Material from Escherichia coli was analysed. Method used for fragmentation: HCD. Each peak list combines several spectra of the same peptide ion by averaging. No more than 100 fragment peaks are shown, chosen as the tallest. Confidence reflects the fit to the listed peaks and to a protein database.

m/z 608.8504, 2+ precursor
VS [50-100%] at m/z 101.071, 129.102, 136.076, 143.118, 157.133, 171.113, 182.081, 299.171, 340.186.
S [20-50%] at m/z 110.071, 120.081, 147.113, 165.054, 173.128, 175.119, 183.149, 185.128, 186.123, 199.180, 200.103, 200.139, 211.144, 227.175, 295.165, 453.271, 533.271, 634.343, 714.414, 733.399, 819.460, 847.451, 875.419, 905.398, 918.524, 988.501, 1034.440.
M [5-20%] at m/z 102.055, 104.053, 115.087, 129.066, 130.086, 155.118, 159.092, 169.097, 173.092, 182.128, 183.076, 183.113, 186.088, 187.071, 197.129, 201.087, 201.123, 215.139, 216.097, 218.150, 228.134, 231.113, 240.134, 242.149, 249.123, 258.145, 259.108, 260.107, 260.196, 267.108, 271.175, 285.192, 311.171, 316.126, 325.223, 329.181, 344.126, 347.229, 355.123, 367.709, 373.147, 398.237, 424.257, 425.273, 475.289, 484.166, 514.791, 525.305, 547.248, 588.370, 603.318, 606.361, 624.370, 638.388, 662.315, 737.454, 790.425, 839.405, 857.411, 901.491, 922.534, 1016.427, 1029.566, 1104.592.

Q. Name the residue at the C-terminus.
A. Residue: tyrosine (Y).

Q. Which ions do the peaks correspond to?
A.
y1 182.081
y2 295.165
y5 634.343
y7 819.460
y8 918.524
b2 171.113
b3 299.171
b4 398.237
b9 922.534
y9-NH3 1029.566
y9-H2O^2+ 514.791
a2 143.118
a3 271.175
internal VGK 285.192
internal PLE 340.186
internal PLEL 453.271
imm(Q) 101.071
imm(E) 102.055
imm(Y) 136.076

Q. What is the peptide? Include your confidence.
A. VAQVGKPLELY, 99%

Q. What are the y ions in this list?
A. y1, y2, y5, y7 and y8.

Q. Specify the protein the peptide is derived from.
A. Maltose/maltodextrin import ATP-binding protein MalK (malK, P68187), residues 212 to 222.

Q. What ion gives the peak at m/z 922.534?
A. The peak at m/z 922.534 comes from b9, that is, the first 9 residues (VAQVGKPLE), charge 1+.

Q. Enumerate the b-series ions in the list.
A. b2, b3, b4 and b9.